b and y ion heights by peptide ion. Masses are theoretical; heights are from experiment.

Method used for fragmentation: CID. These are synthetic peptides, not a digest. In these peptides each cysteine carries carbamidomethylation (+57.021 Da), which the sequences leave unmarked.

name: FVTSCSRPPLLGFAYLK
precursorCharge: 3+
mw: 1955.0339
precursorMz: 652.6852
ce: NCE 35
MZ: [247.144, 348.192, 559.834, 573.292, 595.254, 629.834, 637.885, 641.366, 681.401, 682.286, 698.387, 761.416, 804.932, 838.388, 855.456, 905.471]
h: [6, 2, 4, 2, 1, 3, 3, 12, 8, 1, 3, 10, 13, 2, 100, 2]
ion: ["b2", "b3", "y10^2", "b10^2", "b5", "b11^2", "y11^2", "y5", "y12^2", "b6", "y6", "y13^2", "y14^2", "b7", "y15^2", "b16^2"]

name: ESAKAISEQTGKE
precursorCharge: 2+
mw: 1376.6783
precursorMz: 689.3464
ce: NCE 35
MZ: [217.082, 276.155, 288.119, 333.177, 416.214, 434.225, 446.225, 472.738, 481.743, 487.251, 523.262, 545.791, 551.772, 562.283, 581.309, 600.335, 615.820, 624.825, 778.358, 816.410, 891.442, 944.468, 962.479, 1045.516, 1090.574, 1102.537, 1161.611, 1230.632]
h: [2, 7, 11, 14, 12, 22, 3, 4, 1, 44, 4, 30, 2, 14, 10, 53, 9, 40, 100, 10, 64, 16, 99, 12, 17, 11, 2, 6]
ion: ["b2", "y2", "b3", "y3", "b4", "y4", "y8^2", "b9^2", "y9^2", "b5", "b10^2", "y10^2", "b11^2", "y5", "y11^2", "b6", "b12^2", "y12^2", "y7", "b8", "y8", "b9", "y9", "b10", "y10", "b11", "y11", "b12"]

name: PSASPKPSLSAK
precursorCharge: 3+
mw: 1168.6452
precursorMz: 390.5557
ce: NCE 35
MZ: [147.113, 185.092, 209.637, 218.150, 256.129, 284.658, 301.679, 305.182, 333.184, 343.161, 365.727, 376.701, 414.253, 418.266, 440.214, 457.769, 476.759, 493.287, 505.298, 512.277, 536.803, 568.309, 602.351, 827.499]
h: [5, 11, 1, 1, 4, 19, 100, 2, 6, 18, 2, 2, 14, 4, 25, 19, 4, 28, 10, 7, 99, 16, 93, 3]
ion: ["y1", "b2", "y4^2", "y2", "b3", "b6^2", "y6^2", "y3", "b7^2", "b4", "y7^2", "b8^2", "y8^2", "y4", "b5", "y9^2", "b10^2", "y10^2", "y5", "b11^2", "y11^2", "b6", "y6", "y8"]

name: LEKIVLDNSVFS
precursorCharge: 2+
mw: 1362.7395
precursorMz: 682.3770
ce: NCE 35
MZ: [243.134, 253.118, 348.736, 352.187, 371.229, 439.219, 463.271, 484.313, 506.787, 553.262, 556.322, 561.314, 583.381, 625.835, 629.856, 668.289, 696.465, 781.373, 811.492, 880.441, 925.535, 993.525, 1012.567, 1111.636, 1121.620]
h: [8, 36, 3, 2, 8, 6, 6, 18, 3, 11, 12, 4, 78, 12, 60, 27, 48, 64, 29, 20, 15, 12, 12, 100, 10]
ion: ["b2", "y2", "b6^2", "y3", "b3", "y4", "b8^2", "b4", "b9^2", "y5", "b10^2", "y10^2", "b5", "y11^2", "b11^2", "y6", "b6", "y7", "b7", "y8", "b8", "y9", "b9", "b10", "y10"]

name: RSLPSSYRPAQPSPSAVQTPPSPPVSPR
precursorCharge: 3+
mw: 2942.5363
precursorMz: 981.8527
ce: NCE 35
MZ: [326.692, 357.224, 359.204, 370.208, 467.261, 474.257, 541.309, 555.325, 558.301, 622.331, 628.341, 631.349, 652.378, 670.857, 714.373, 739.410, 758.910, 762.900, 791.405, 806.416, 836.462, 841.934, 850.952, 891.468, 914.981, 933.515, 947.506, 950.500, 955.498, 999.026, 1006.021, 1034.563, 1054.548, 1077.077, 1103.074, 1115.596, 1146.590, 1158.608, 1162.621, 1195.117, 1202.124, 1243.654, 1245.640, 1261.690, 1293.177, 1294.167, 1332.727, 1336.693, 1350.709, 1385.220, 1394.225, 1419.759, 1427.739, 1516.812, 1682.861, 1700.897, 1997.045]
h: [3, 1, 3, 1, 12, 8, 4, 6, 3, 11, 3, 1, 18, 5, 8, 5, 4, 4, 11, 7, 18, 8, 3, 9, 1, 100, 12, 3, 21, 3, 8, 20, 1, 5, 2, 5, 46, 8, 10, 2, 2, 2, 3, 9, 19, 36, 8, 20, 32, 17, 56, 4, 4, 15, 2, 11, 6]
ion: ["y6^2", "b3", "y3", "y7^2", "y9^2", "b8^2", "b5", "y5", "b10^2", "b11^2", "b6", "y12^2", "y6", "b12^2", "b13^2", "y7", "y15^2", "b14^2", "b7", "b15^2", "y8", "b16^2", "y17^2", "b17^2", "y18^2", "y9", "b8", "y19^2", "b18^2", "y20^2", "b19^2", "y10", "b20^2", "y21^2", "b21^2", "b10", "b22^2", "y22^2", "y11", "b23^2", "y23^2", "b11", "y24^2", "y12", "b25^2", "y25^2", "y13", "b26^2", "y26^2", "b27^2", "y27^2", "y14", "b13", "y15", "b16", "y17", "y20"]

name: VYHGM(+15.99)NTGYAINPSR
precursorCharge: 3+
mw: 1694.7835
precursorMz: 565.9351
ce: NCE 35
MZ: [175.119, 237.127, 262.151, 293.669, 329.188, 359.204, 410.719, 439.230, 457.219, 473.247, 489.754, 520.219, 546.775, 555.737, 586.331, 604.255, 612.279, 657.368, 669.301, 718.298, 761.343, 819.345, 820.431, 876.367, 877.453, 1039.430, 1110.467, 1223.551]
h: [4, 2, 7, 14, 16, 57, 19, 10, 2, 100, 2, 52, 68, 79, 78, 15, 74, 60, 49, 3, 4, 3, 16, 11, 15, 13, 11, 1]
ion: ["y1", "y4^2", "y2", "y5^2", "y6^2", "y3", "y7^2", "y8^2", "b4", "y4", "y9^2", "b9^2", "y10^2", "b10^2", "y5", "b5", "b11^2", "y6", "b12^2", "b6", "b14^2", "b7", "y7", "b8", "y8", "b9", "b10", "b11"]